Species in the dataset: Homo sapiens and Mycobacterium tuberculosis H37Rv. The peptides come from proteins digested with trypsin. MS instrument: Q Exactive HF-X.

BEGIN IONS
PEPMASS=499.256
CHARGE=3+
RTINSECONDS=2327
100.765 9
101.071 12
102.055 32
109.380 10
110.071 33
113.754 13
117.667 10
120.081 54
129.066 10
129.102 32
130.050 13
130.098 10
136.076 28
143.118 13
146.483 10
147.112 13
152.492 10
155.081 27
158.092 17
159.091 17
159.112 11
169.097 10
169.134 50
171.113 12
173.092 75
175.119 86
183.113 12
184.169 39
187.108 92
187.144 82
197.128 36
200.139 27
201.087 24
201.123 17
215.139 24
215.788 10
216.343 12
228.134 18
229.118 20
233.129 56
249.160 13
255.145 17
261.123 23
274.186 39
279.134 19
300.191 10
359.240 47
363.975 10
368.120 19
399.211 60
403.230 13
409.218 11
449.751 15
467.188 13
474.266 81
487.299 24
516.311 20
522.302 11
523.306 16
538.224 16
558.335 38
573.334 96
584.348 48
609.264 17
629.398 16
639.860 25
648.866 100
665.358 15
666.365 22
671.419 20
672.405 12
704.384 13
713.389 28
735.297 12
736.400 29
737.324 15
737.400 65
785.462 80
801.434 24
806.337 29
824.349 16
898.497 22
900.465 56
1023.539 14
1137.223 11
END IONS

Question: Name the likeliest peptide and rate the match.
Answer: DN(deam)HVAAAGSVVDALR
Estimated confidence: 95%
Other possibilities: none in contention

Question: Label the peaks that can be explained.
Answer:
110.071  immonium H
158.092  y1-NH3
175.119  y1
359.240  y3
368.120  b3
467.188  b4
474.266  y4
538.224  b5
573.334  y5
609.264  b6
672.405  y6
737.324  b8
806.337  b9-H2O
824.349  b9

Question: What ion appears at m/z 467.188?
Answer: That peak, m/z 467.188, is b4: the first 4 residues (DNHV), charge 1+.

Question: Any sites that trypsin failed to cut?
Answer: None.